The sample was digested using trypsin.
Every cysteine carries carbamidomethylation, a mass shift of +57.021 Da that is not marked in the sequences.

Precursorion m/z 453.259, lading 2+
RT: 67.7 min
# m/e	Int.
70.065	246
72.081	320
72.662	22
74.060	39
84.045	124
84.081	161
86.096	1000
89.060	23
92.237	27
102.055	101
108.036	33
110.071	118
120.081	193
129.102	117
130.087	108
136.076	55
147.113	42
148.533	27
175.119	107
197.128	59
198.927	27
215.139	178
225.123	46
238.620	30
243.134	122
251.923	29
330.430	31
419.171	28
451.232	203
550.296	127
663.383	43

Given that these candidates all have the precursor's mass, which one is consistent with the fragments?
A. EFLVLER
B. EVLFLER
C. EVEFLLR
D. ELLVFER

D; ELLVFER. Count of matched b and y ions: 1 for A, 1 for B, 1 for C and 5 for D.

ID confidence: 95%
Assigned peaks: {"imm. L/I": 86.096, "imm. V": 72.081, "y3": 451.232, "imm. F": 120.081, "a2": 215.139, "y4": 550.296, "imm. E-H2O": 84.045, "b2": 243.134, "y1": 175.119, "a1": 102.055, "b2-H2O": 225.123, "y5": 663.383}